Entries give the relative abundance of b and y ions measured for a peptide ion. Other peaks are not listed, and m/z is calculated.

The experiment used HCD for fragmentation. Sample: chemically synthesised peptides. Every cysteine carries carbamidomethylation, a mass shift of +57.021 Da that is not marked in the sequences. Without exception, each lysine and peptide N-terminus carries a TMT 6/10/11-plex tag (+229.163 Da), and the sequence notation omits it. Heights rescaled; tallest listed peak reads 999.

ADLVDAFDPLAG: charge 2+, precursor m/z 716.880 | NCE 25
147.076 30 y2
260.160 10 y3
357.213 360 y4
416.234 20 b2
472.240 50 y5
529.318 30 b3
628.387 130 b4
743.414 130 b5
814.451 200 b6
961.519 200 b7
1076.546 999 b8
1286.683 20 b10

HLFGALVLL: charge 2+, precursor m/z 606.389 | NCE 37
132.102 30 y1
245.186 180 y2
342.705 609 b4(2+)
367.229 160 b1
378.224 999 b5(2+)
434.766 150 b6(2+)
480.313 160 b2
627.382 90 b3
684.403 150 b4
755.440 879 b5
868.524 549 b6
967.593 160 b7

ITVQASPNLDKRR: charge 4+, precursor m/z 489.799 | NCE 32
175.119 140 y1
230.164 160 y3(3+)
343.254 110 b1
344.743 170 y3(2+)
376.566 450 y7(3+)
402.256 30 y4(2+)
405.577 220 y8(3+)
429.256 70 y9(3+)
444.302 529 b2
458.798 40 y5(2+)
471.942 70 y10(3+)
504.965 10 y11(3+)
515.820 80 y6(2+)
543.370 549 b3
564.346 999 y7(2+)
594.693 30 b12(3+)
607.862 330 y8(2+)
643.381 470 y9(2+)
671.429 230 b4
707.410 120 y10(2+)
742.466 100 b5
807.468 10 y12(2+)
829.498 40 b6

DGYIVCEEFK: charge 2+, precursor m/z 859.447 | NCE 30
345.197 909 b1
376.276 999 y1
402.219 210 b2
523.344 529 y2
565.282 829 b3
652.387 330 y3
678.366 819 b4
777.434 629 b5
781.429 290 y4
941.460 719 y5
1040.528 569 y6
1066.508 140 b7
1153.612 380 y7
1195.550 340 b8
1373.697 370 y9

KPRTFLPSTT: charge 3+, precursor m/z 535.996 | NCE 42
120.066 569 y1
221.113 200 y2
294.218 110 b1(2+)
405.198 30 y4
420.795 120 b3(2+)
471.318 160 b4(2+)
544.853 989 b5(2+)
601.395 999 b6(2+)
649.921 220 b7(2+)
693.437 270 b8(2+)
1088.698 40 b5
1201.782 130 b6

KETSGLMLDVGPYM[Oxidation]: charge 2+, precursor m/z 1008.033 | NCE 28
166.053 90 y1
329.117 140 y2
426.169 689 y3
483.191 999 y4
582.259 190 y5
587.428 40 b1
603.352 110 b7(2+)
659.894 110 b8(2+)
697.286 70 y6
716.471 40 b2
717.407 849 b9(2+)
766.942 390 b10(2+)
795.452 370 b11(2+)
810.370 30 y7
817.518 20 b3
843.979 70 b12(2+)
904.550 30 b4
925.510 210 b13(2+)
941.411 10 y8
961.572 20 b5
1074.656 70 b6
1205.696 90 b7
1318.781 100 b8
1433.807 220 b9
1532.876 190 b10
1589.897 120 b11

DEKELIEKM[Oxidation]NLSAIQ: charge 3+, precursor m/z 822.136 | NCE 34
147.076 999 y1
260.160 300 y2
331.198 10 y3
345.197 240 b1
416.252 60 b3(2+)
418.230 10 y4
474.240 80 b2
480.774 370 b4(2+)
537.316 300 b5(2+)
593.858 210 b6(2+)
645.357 160 y6
658.379 160 b7(2+)
817.455 10 y12(2+)
831.498 20 b3
837.008 90 b8(2+)
910.526 20 b9(2+)
960.540 50 b4
967.547 40 b10(2+)
1024.089 30 b11(2+)
1067.605 50 b12(2+)
1073.624 40 b5
1103.124 40 b13(2+)
1159.666 20 b14(2+)
1186.708 40 b6
1315.751 40 b7

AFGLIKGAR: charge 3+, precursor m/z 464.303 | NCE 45
175.119 779 y1
246.156 30 y2
301.207 529 b1
303.178 130 y3
330.721 30 y4(2+)
387.263 40 y5(2+)
443.805 20 y6(2+)
448.276 280 b2
472.316 80 y7(2+)
505.297 999 b3
544.865 70 b6(2+)
545.850 90 y8(2+)
573.376 40 b7(2+)
618.381 699 b4
660.435 50 y4
731.465 150 b5
773.519 50 y5
943.625 100 y7
1090.693 40 y8

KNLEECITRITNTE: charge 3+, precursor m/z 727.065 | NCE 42
148.060 290 y1
249.108 260 y2
294.218 310 b1(2+)
351.239 789 b2(2+)
363.151 40 y3
407.781 300 b3(2+)
472.302 779 b4(2+)
536.824 759 b5(2+)
587.428 210 b1
616.839 999 b6(2+)
673.381 330 b7(2+)
701.471 90 b2
723.905 200 b8(2+)
733.384 110 y6
801.956 40 b9(2+)
814.555 50 b3
834.432 140 y7
943.598 50 b4
947.516 180 y8
1072.640 50 b5
1107.546 180 y9
1232.671 40 b6
1236.589 130 y10
1365.631 90 y11
1592.758 40 y13

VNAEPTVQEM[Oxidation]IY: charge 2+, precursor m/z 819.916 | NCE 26
182.081 20 y1
295.165 130 y2
329.239 40 b1
442.201 120 y3
443.282 20 b2
514.319 70 b3
571.243 40 y4
643.361 779 b4
699.302 70 y5
740.414 20 b5
841.462 250 b6
940.530 999 b7
996.471 60 y8
1068.589 350 b8
1197.631 160 b9
1344.667 80 b10